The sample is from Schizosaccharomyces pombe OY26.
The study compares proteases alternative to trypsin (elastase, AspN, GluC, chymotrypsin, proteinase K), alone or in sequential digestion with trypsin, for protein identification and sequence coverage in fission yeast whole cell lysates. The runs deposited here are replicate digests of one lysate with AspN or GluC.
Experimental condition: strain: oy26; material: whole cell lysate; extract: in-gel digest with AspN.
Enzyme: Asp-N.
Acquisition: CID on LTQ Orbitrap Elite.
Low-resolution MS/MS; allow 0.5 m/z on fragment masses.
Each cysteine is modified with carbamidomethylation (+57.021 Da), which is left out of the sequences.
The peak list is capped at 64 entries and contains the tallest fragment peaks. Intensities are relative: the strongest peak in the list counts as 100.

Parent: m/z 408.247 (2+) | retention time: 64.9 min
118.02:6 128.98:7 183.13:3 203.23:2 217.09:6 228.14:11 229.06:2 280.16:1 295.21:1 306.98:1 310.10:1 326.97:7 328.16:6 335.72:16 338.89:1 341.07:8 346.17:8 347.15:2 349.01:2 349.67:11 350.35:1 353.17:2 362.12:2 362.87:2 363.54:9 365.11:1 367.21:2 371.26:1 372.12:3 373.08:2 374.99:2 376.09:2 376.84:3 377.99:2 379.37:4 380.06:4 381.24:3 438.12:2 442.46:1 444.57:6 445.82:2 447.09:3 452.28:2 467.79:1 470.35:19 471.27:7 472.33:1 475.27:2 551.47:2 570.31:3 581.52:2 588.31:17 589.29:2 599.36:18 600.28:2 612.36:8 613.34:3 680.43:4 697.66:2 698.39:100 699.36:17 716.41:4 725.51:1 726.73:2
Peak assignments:
118.02: y(1)
217.09: y(2)
346.17: y(3)
588.31: y(5)
716.41: y(6)
228.14: b(2)
470.35: b(4)
599.36: b(5)
698.39: b(6)
570.31: y(5)-H2O
680.43: b(6)-H2O
349.67: b(6)++ or y(6)-H2O++
471.27: b(4) iso1
589.29: y(5) iso1
600.28: b(5) iso1
Likeliest peptide: VKLEEVV, 99%
Mods: none; Calculated monoisotopic mass: 814.4800 Da; Intensity explained: 58%; Protein match: Mitochondrial import receptor subunit tom22 (tom22, O13813); Species: Schizosaccharomyces pombe; Precursor neutral mass: 814.479 Da